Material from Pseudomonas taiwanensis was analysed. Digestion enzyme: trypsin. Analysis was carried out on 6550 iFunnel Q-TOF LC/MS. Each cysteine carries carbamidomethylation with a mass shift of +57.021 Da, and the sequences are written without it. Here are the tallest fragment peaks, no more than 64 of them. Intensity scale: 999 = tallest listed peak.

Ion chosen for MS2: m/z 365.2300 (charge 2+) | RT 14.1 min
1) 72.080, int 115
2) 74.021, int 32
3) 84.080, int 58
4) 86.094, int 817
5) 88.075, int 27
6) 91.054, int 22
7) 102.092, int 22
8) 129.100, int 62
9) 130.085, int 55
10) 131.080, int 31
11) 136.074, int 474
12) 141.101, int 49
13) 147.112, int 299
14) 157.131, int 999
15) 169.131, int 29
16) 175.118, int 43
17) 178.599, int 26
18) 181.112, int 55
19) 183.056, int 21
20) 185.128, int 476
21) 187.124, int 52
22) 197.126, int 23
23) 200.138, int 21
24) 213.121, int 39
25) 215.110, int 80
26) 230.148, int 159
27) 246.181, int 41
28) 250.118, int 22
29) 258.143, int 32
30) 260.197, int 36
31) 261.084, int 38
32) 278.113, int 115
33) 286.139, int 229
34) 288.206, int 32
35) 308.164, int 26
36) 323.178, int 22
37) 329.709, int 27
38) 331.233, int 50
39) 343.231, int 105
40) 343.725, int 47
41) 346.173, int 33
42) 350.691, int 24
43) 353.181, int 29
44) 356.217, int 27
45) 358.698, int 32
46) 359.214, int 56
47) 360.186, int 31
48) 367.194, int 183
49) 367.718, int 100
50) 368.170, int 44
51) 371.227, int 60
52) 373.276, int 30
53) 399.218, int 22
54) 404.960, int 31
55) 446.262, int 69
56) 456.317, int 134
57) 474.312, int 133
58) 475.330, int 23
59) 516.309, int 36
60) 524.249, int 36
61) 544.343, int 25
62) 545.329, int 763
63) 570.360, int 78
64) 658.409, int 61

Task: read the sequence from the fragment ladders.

With m/z 365.2300 and charge 2+, the precursor has a neutral mass of 728.445 Da.

Beginning at water plus a proton (19.018), read the y ions from the C-terminus:
y1 147.112: +128.094 = K
y2 260.197: +113.085 = L/I
y3 331.233: +71.036 = A
y4 446.262: +115.029 = D
y5 545.329: +99.067 = V
y6 658.409: +113.080 = L/I
Intact peptide (MH+) less the final y ion: 71.04 = A

b ions in order from the N-terminus, measured from a proton (1.007):
b2 185.128: +184.121 = possibly A + L/I (order not shown)
b4 399.218: +214.090 = possibly D + V (order not shown)
Final b -> MH+ less water: 312.22 = residues not identified by this step

Calculated mass 728.443 Da; matched peptide AIVDAIK. The mass differences alone cannot distinguish L from I.

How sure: probable
Fragment ions:
72.080: immonium V
84.080: immonium K-NH3
86.094: immonium L/I
129.100: y1-H2O
130.085: y1-NH3
147.112: y1
157.131: a2
185.128: b2
260.197: y2
286.139: int. VDA
329.709: y6^2+
331.233: y3
356.217: p-H2O^2+
371.227: a4
399.218: b4
446.262: y4
545.329: y5
658.409: y6